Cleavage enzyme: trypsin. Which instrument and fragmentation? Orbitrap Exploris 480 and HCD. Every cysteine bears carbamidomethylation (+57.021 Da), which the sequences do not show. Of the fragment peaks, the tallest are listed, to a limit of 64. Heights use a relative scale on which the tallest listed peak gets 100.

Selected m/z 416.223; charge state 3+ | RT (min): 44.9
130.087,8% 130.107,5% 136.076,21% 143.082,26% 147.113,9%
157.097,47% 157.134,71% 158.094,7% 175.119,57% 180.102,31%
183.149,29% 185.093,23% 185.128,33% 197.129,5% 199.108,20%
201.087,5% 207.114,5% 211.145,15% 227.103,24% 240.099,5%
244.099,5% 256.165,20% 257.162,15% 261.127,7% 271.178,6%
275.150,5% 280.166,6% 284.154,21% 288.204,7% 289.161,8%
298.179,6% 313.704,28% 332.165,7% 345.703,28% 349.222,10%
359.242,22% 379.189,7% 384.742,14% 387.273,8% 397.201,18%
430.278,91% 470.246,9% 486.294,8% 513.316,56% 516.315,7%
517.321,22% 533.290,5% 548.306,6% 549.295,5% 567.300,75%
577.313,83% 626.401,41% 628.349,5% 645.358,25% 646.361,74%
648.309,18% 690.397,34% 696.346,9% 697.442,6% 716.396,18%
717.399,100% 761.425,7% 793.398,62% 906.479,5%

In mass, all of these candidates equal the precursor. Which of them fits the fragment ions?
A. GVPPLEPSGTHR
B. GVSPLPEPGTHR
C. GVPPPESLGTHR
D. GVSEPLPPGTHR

Answer: B

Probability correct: 0.99
Fragment matches:
  157.097 b(2)
  158.094 y(1)-17
  175.119 y(1)
  207.114 y(3)^2
  275.150 y(5)-18^2
  280.166 SPL-18 internal
  284.154 y(5)^2
  298.179 SPL internal
  397.201 y(7)^2
  470.246 y(4)
  549.295 y(5)-18
  567.300 y(5)
  696.346 y(6)
  793.398 y(7)
  906.479 y(8)
Likely co-fragmented peptide: AALM[+15.9949]AAIR/2 at m/z 416.74, with b(2) 143.082, b(3) 256.165, y(2) 288.204, y(3) 359.242, y(4) 430.278, y(5) 577.313, y(6) 690.397